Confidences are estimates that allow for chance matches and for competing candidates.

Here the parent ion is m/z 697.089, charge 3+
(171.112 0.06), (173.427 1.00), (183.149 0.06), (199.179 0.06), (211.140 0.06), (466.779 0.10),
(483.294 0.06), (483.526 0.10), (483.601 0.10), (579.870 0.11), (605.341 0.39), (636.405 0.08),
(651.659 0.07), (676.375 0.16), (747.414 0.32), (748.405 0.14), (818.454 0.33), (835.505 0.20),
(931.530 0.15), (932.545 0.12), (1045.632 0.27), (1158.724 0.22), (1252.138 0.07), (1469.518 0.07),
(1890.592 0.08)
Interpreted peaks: 171.112 -> internal-IG, 199.179 -> a_2, 605.341 -> y_5, 676.375 -> y_6, 747.414 -> y_7, 818.454 -> y_8, 835.505 -> b_9, 931.530 -> y_9, 932.545 -> b_10, 1045.632 -> b_11, 1158.724 -> b_12
Matches:
1. IIGPNAAVVPLIIAAAPYIGR (prob. 90%)
Modified residues: none
Chemical formula: C99H165N25O24
Monoisotopic mass: 2088.2459 Da
Matched intensity: 52%
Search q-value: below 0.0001
Protein match: ABC transporter, permease protein (CLOSTASPAR_03654, C0D314)
Species: [Clostridium] asparagiforme
Neutral mass: 2088.245 Da
Order taken from the database: I1-V9, P17-R21

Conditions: Experimental condition: material: cell lysate; treatment: vehicle (DMSO); time: 4 h. Proteins were proteolysed with trypsin. The experiment used Orbitrap Fusion as its mass spectrometer.